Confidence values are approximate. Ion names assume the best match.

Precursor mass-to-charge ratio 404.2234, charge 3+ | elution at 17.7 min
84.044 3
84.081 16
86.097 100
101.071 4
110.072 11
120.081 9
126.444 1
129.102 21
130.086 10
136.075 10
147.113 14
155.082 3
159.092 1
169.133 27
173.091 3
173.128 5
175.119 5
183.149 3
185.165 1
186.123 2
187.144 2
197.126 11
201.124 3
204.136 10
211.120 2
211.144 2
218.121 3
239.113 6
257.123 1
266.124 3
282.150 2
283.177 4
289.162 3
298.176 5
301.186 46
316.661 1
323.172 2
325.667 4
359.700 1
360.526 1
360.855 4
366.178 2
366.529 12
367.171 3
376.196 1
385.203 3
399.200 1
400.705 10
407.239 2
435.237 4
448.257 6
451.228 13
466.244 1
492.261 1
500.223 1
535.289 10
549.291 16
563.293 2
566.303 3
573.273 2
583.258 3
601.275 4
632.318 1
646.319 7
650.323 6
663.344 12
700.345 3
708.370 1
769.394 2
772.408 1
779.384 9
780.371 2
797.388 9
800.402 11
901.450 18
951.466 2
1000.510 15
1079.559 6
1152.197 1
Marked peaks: 84.044 is imm. Q-NH3, 84.081 is imm. K-NH3, 86.097 is imm. L/I, 101.071 is imm. Q, 110.072 is imm. H, 120.081 is imm. F, 129.102 is y1-H2O, 130.086 is y1-NH3, 147.113 is y1, 155.082 is internal-PG, 169.133 is internal-PV-CO, 173.128 is internal-VT-CO, 183.149 is a2, 186.123 is y2-H2O, 197.126 is internal-PV, 201.124 is internal-VT, 204.136 is y2, 211.120 is internal-TH-CO, 211.144 is b2, 239.113 is internal-TH, 266.124 is internal-HQ, 283.177 is y3-H2O, 298.176 is internal-PVT, 301.186 is y3, 323.172 is y6-H2O 2+, 366.529 is y10 3+, 367.171 is internal-THQ, 400.705 is y7 2+, 435.237 is internal-PVTH, 448.257 is y4, 451.228 is y8 2+, 500.223 is internal-HQSF, 535.289 is y5, 549.291 is y10 2+, 563.293 is internal-PVTHQ, 646.319 is y6-NH3, 650.323 is internal-PVTHQS, 663.344 is y6, 800.402 is y7, 901.450 is y8, 1000.510 is y9, 1079.559 is y10-H2O
Call: IPVTHQSFPGK (near certain, 99%)
Mods: none; Theoretical neutral mass: 1209.6506 Da; Intensity explained: 83%; Backbone bonds with an ion: 10 of 10; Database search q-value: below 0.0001; Protein match: Oxidoreductase (SMACR_08481, A0A8S8ZJW1); Residues: 13-23; Taxon: Sordaria macrospora; Measured neutral mass: 1209.648 Da; Stretches of unproven order: none

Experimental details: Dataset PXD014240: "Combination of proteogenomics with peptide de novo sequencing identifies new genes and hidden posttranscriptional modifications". Material from Sordaria macrospora was analysed. Conditions of this sample: strain: R19027 (wild type); genotype: wild type; genome: PRJNA391581; material: mycelium; time: 7 days; medium: BMM liquid medium; method: trypsin digestion, pH 8. Proteins were subjected to digestion with trypsin.